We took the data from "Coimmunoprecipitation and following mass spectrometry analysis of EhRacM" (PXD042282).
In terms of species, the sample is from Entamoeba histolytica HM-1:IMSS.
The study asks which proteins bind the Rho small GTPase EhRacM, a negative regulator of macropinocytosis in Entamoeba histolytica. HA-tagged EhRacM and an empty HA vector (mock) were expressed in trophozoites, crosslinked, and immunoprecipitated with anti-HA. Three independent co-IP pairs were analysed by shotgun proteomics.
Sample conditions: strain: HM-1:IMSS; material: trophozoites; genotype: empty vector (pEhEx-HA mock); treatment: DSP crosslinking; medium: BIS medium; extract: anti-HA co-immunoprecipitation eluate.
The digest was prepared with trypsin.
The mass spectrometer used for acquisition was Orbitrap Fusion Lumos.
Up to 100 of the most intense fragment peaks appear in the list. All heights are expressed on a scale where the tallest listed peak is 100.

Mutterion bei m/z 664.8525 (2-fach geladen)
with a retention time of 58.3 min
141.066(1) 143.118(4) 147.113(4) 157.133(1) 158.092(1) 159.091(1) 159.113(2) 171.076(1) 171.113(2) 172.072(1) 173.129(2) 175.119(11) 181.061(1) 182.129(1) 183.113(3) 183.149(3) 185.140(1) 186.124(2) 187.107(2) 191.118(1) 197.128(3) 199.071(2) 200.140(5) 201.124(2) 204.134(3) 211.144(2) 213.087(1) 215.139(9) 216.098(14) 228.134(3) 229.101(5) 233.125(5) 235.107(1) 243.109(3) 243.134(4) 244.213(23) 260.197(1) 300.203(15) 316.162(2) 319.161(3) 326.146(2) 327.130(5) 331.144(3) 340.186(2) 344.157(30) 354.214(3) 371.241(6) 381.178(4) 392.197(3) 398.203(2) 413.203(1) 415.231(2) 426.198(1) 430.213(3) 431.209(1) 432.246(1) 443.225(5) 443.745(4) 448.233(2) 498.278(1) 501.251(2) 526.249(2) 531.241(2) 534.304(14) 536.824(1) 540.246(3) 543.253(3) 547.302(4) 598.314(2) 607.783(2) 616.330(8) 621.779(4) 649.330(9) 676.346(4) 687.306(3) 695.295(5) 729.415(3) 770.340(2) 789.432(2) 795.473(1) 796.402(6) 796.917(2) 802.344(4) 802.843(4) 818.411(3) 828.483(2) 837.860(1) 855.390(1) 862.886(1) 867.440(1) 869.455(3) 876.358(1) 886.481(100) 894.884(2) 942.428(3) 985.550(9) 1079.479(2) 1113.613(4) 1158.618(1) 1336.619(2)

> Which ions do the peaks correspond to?
886.48 y7; 344.16 b3; 216.10 b2; 175.12 y1; 985.55 y8; 215.14 int IE-CO; 443.23 b4; 200.14 int QV-CO; 327.13 b3-NH3; 243.13 int IE; 547.30 y4; 676.35 y5; 443.75 y7++; 1113.61 y9; 197.13 int VP; 243.11 int NQ; 228.13 int QV; 183.15 int PI-CO; 869.46 y7-NH3; 326.15 b3-H2O; 789.43 y6; 415.23 a4; 199.07 b2-NH3; 316.16 a3; 340.19 int PIE; 448.23 y3; 211.14 int PI; 158.09 y1-NH3; 431.21 y3-NH3; 426.20 b4-NH3

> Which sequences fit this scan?
TNQVPIEVC[+57.0215]IR
Confidence: confident, 99%
Likely co-fragmented peptide: GRVDDSGPASHYM[+15.9949]VDANAFDYPVR (4+, m/z 664.55): 371.24 y3; 534.30 y4; 543.25 b5; 649.33 y5; 687.31 b7; 796.40 y6; 855.39 b9; 867.44 y7; 942.43 b10